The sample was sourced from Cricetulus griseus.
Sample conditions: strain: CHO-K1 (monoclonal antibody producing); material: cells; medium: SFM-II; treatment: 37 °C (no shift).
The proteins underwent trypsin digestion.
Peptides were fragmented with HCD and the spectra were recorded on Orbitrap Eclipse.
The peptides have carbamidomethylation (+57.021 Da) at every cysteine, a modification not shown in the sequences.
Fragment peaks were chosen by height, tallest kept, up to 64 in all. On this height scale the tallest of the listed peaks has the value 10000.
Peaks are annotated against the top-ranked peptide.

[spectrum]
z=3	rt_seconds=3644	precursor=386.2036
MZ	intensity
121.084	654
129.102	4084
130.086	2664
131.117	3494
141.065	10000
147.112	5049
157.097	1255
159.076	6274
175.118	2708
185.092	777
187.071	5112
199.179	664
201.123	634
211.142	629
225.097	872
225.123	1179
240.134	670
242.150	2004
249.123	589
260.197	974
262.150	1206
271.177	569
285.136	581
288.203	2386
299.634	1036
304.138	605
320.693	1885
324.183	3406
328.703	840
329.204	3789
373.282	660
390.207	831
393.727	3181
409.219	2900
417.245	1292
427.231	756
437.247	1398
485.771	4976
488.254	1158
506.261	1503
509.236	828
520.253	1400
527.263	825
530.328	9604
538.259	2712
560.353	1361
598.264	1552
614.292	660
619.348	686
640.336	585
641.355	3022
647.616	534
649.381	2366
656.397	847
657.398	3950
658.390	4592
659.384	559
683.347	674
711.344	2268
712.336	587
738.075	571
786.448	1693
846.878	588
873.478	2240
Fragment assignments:
129.10	y1-H2O
130.09	y1-NH3
147.11	y1
159.08	a2
187.07	b2
260.20	y2
324.18	y8^3
373.28	y3
393.73	y6^2
437.25	y7^2
485.77	y8^2
527.26	int(HFEL)
598.26	int(PSHFE)
649.38	y5
711.34	int(PSHFEL)
786.45	y6
873.48	y7
Shortlist: {"ADPSHFELLK": "99%"}
Modifications: none
Precursor mass error: -3.0 ppm
Matched intensity: 37%
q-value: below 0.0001
Precursor neutral mass: 1155.589 Da
Residues whose order the peaks leave open: A1-D2, F6-E7